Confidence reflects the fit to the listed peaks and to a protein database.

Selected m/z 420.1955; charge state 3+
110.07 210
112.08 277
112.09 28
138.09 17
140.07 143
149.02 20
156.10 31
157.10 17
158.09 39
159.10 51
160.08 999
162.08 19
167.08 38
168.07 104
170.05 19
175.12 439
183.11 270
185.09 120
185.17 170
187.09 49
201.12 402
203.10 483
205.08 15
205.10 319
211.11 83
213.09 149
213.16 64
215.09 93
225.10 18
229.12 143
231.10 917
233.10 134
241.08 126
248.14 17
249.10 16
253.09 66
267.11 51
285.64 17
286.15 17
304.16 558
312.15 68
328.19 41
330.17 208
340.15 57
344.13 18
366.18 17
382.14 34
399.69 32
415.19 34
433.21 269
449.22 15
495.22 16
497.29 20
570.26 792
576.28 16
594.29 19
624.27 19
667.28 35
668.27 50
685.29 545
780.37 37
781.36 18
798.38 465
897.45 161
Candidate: MTEVLDHEER (confidence 0.99)
Molecular formula: C51H83N15O20S | Calculated mass: 1257.5660 Da | Intensity explained: 75% | Bond coverage: 8 of 9 | Organism: Homo sapiens | Observed mass: 1257.565 Da
Interpreted peaks: [(231.10, "int. TE"), (570.26, "y4"), (304.16, "y2"), (685.29, "y5"), (203.10, "int. TE-28"), (798.38, "y6"), (175.12, "y1"), (201.12, "int. EV-28"), (205.10, "a2"), (433.21, "y3"), (110.07, "imm(H)"), (330.17, "int. TEV"), (185.17, "int. VL-28"), (897.45, "y7"), (213.09, "int. TE-18"), (229.12, "int. EV"), (233.10, "b2"), (215.09, "b2-18"), (211.11, "int. EV-18"), (312.15, "int. TEV-18"), (253.09, "int. DH"), (213.16, "int. VL"), (267.11, "int. HE"), (668.27, "y5-17"), (328.19, "int. VLD"), (158.09, "y1-17"), (780.37, "y6-18"), (667.28, "y5-18"), (382.14, "int. DHE"), (415.19, "y3-18"), (399.69, "y6(2+)"), (112.09, "imm(R-17)"), (225.10, "int. DH-28"), (344.13, "b3-18"), (286.15, "y2-18"), (366.18, "int. LDH"), (285.64, "y4(2+)"), (249.10, "int. HE-18"), (495.22, "int. LDHE"), (449.22, "y7(2+)")]

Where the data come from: Source species: Homo sapiens. enzyme=trypsin. Acquired with HCD fragmentation.